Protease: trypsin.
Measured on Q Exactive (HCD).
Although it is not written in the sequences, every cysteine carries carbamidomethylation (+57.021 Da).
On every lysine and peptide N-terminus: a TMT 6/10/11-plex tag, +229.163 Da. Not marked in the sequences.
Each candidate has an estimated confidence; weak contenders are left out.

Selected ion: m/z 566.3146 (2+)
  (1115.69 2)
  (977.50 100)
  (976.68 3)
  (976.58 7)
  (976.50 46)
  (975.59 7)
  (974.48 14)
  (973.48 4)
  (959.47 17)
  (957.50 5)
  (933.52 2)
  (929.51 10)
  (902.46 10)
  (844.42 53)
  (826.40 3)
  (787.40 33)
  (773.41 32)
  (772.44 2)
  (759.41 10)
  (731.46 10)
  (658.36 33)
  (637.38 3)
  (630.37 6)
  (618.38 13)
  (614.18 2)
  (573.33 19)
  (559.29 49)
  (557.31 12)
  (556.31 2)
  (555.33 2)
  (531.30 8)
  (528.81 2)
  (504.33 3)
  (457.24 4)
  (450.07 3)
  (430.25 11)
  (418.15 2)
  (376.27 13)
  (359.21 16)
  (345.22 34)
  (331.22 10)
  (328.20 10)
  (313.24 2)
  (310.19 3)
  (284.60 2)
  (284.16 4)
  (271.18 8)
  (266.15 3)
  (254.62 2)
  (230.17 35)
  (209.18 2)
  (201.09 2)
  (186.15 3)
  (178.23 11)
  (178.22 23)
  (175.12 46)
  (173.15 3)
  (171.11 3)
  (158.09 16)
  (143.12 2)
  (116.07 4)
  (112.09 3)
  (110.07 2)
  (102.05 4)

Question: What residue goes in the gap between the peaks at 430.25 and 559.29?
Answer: gap=129.04; residue=glutamate (E); residue mass=129.04

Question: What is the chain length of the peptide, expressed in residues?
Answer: The peptide is 8 residues long.

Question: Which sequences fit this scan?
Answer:
1. EAEVEGLR (confidence 99%)

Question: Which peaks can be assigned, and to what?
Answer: 844.42 b6; 559.29 b3; 175.12 y1; 230.17 whole tag; 345.22 y3; 658.36 b4; 787.40 b5; 773.41 y7; 573.33 y5; 359.21 b1; 158.09 y1-NH3; 557.31 precursor-H2O++; 430.25 b2; 328.20 y3-NH3; 331.22 a1; 759.41 a5; 271.18 y2-NH3; 531.30 a3; 630.37 a4; 457.24 y4-NH3; 102.05 imm(E); 171.11 GL internal; 112.09 imm(R-NH3); 826.40 b6-H2O; 556.31 y5-NH3; 555.33 y5-H2O; 143.12 GL-CO internal; 201.09 AE internal

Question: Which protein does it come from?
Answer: SUPT20H like 2 (Supt20hl2, A0A8I6AQ58), residues 51 to 58 (shared; other genes: 1).

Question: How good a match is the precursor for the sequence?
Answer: Since the calculated m/z is 566.3140, the error works out to +1.1 ppm.

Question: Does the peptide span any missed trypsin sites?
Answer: It has none.